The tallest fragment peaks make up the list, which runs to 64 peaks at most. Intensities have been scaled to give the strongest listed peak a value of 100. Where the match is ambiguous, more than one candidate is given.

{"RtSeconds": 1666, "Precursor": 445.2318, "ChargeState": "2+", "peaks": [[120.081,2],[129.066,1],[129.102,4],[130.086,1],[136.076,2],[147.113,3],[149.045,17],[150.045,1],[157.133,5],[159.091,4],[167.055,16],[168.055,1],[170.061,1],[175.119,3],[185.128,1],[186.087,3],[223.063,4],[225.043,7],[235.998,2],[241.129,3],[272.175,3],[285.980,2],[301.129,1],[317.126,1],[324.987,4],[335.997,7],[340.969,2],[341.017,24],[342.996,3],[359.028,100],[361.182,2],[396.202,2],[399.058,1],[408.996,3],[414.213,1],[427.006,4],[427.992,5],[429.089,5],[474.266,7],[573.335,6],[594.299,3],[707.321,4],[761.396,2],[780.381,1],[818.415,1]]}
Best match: AGGMVIADR - 0.90
Calculated monoisotopic mass: 888.4487 Da
Intensity explained: 9%
Backbone bonds with an ion: 7 of 8
Residues whose order the peaks leave open: A7-D8
Labelled peaks:
b2: 129.066
y1: 175.119
b3: 186.087
b4: 317.126
y3: 361.182
y4: 474.266
y5: 573.335
y7: 761.396
y8: 818.415

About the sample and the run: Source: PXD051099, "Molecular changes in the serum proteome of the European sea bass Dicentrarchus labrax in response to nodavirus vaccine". Source species: Dicentrarchus labrax. The sample: material: blood serum. Protease used: trypsin. Instrument | Orbitrap Exploris 480.